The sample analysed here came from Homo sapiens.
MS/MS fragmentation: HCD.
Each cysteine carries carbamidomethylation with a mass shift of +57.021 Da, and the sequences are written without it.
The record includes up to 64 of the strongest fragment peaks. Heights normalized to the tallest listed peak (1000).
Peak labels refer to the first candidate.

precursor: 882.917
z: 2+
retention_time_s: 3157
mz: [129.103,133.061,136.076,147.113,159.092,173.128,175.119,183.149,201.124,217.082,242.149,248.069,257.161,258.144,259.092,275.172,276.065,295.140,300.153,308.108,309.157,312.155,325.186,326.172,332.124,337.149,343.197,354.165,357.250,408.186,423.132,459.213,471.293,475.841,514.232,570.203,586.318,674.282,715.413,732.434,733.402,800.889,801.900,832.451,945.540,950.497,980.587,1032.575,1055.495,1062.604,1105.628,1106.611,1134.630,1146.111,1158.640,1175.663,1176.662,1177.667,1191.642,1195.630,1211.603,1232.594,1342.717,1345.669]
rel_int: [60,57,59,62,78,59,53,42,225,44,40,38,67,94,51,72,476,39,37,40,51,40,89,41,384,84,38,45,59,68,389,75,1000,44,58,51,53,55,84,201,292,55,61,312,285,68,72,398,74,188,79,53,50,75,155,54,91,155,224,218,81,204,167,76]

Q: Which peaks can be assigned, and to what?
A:
y1 +K 147.113
y2 +Q 275.172
y4 +PV 471.293
y5 +D 586.318
y7 +VF 832.451
y8 +L 945.540
y9 +S 1032.575
y10 +Y 1195.630
y11 +F 1342.717
b2 +DC 276.065
b3 +F 423.132
b4 +F 570.203
y1-H2O 129.103
y2-H2O 257.161
y2-NH3 258.144
a2 248.069
int. SL-CO 173.128
int. SL 201.124
int. CF 308.108
int. DPV 312.155
int. PVQ 325.186
imm(Y) 136.076

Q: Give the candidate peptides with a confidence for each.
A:
#1 DCFFYSLVFDPVQK (prob. 0.99)